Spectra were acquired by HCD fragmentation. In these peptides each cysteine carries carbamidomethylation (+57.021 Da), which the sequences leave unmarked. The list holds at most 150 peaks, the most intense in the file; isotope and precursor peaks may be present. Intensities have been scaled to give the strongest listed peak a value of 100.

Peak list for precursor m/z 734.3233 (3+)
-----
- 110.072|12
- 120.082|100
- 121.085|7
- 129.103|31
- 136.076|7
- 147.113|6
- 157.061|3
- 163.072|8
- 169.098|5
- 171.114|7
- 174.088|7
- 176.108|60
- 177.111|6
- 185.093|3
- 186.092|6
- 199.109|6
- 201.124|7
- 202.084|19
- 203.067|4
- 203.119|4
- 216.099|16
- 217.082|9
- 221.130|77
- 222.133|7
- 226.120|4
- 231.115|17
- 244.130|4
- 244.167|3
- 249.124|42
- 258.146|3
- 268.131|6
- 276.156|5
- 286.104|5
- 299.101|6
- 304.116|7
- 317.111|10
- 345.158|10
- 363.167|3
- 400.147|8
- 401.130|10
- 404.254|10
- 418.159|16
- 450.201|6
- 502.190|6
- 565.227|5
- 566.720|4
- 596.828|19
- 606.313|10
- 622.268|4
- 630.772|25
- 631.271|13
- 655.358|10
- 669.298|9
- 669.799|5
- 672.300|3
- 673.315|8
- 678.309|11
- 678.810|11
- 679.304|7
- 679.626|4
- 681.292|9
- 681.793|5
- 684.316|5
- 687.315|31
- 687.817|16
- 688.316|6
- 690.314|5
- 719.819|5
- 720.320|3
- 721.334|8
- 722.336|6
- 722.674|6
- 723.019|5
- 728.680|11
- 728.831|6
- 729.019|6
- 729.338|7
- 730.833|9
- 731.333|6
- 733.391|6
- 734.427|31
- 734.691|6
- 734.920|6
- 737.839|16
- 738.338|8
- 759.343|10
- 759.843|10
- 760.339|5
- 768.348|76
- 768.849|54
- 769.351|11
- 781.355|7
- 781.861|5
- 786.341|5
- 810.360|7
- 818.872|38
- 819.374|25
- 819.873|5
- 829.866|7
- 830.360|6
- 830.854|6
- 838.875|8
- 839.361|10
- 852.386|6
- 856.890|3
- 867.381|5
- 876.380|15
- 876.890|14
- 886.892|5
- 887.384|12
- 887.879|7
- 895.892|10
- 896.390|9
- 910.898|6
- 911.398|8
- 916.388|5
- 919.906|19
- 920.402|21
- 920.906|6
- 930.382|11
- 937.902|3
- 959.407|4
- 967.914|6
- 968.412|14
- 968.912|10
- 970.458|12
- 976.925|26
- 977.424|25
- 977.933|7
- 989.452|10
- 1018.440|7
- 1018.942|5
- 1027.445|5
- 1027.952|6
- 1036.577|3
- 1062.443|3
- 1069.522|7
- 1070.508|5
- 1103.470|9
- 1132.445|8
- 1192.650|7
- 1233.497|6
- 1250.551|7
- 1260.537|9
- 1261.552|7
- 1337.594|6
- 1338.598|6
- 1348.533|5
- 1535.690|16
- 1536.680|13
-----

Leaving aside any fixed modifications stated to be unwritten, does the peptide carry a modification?
No, none to report.

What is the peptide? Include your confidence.
FTNSDTPTSFNHMDSDKLSG (0.99)

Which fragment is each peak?
110.072: imm H, 120.082: imm F, 121.085: imm F isotope, 163.072: y2, 171.114: internal TP-CO, 174.088: internal NS-CO, 199.109: internal TP, 201.124: internal LS, 202.084: internal NS, 203.067: internal SD, 216.099: internal TN, 217.082: internal DT, 221.130: a2, 222.133: a2 isotope, 231.115: b2-H2O, 244.130: internal DK, 249.124: b2, 258.146: y3-H2O, 276.156: y3, 286.104: internal SDT-H2O, 299.101: internal NSD-H2O, 304.116: internal SDT, 317.111: internal NSD, 345.158: b3-H2O, 363.167: b3, 404.254: y4, 418.159: internal TNSD, 450.201: b4, 565.227: b5, 606.313: y6, 669.298: y12++, 669.799: y12++ isotope, 684.316: internal PTSFNH, 719.819: y13++, 720.320: y13++ isotope, 721.334: y7, 722.336: y7 isotope, 759.343: y14-H2O++, 759.843: y14-NH3++, 760.339: y14-NH3++ isotope, 768.348: y14++, 768.849: y14++ isotope, 769.351: y14++ 2nd isotope, 810.360: y15-NH3++, 818.872: y15++, 819.374: y15++ isotope, 819.873: y15++ 2nd isotope, 852.386: y8, 867.381: y16-H2O++, 876.380: y16++, 910.898: y17-H2O++, 911.398: y17-NH3++, 919.906: y17++, 920.402: y17++ isotope, 920.906: y17++ 2nd isotope, 967.914: y18-H2O++, 968.412: y18-NH3++, 968.912: y18-NH3++ isotope, 976.925: y18++, 977.424: y18++ isotope, 977.933: y18++ 2nd isotope, 989.452: y9, 1018.440: y19-H2O++, 1018.942: y19-H2O++ isotope, 1027.445: y19++, 1027.952: y19++ isotope, 1103.470: y10, 1250.551: y11, 1337.594: y12, 1338.598: y12 isotope, 1535.690: y14

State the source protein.
Torsin-1A-interacting protein 2 (TOR1AIP2, Q8NFQ8), residues 426 to 445.

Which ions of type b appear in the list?
b2, b3, b4 and b5.

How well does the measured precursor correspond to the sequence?
m/z (calc) = 734.3199; error = +4.6 ppm.

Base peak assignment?
m/z 120.082 corresponds to imm F, i.e. the immonium ion of phenylalanine.